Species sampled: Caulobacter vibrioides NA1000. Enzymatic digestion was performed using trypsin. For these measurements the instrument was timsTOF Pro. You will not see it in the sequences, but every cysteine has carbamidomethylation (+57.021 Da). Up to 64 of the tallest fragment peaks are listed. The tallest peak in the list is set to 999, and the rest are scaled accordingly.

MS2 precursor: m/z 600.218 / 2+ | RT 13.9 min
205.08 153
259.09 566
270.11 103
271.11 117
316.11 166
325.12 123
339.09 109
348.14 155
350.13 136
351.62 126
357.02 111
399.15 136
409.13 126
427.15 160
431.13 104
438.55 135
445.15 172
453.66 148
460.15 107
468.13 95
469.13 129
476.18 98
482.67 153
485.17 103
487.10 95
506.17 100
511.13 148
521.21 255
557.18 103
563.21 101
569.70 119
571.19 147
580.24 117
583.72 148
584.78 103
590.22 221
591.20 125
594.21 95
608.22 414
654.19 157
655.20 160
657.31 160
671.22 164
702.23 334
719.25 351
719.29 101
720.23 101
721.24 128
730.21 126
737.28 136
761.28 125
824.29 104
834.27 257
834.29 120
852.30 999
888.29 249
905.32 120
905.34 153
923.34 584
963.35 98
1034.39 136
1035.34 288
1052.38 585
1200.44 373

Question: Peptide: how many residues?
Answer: Peptide length = 11 residues.

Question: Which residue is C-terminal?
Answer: Glutamate, written E.

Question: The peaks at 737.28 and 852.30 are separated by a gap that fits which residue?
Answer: Taking the difference yields 115.02, in agreement with aspartate (D), residue mass 115.03.

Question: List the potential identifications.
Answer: YADNGSEDAEE
Probability correct: 0.99
Close rivals: none close

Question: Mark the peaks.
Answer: 259.09 (y2-H2O), 348.14 (y3), 350.13 (b3), 521.21 (b5), 580.24 (a6), 590.22 (b6-H2O), 591.20 (b6-NH3), 608.22 (b6), 719.25 (b7-H2O), 737.28 (b7), 834.29 (b8-H2O), 852.30 (b8), 905.32 (b9-H2O), 923.34 (b9), 1034.39 (b10-H2O), 1035.34 (b10-NH3), 1052.38 (b10)

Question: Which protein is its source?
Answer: Beta-barrel porin type 2 (CCNA_00162, A0A0H3C3X1), residues 113 to 123.

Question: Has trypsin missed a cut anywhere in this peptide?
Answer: Zero.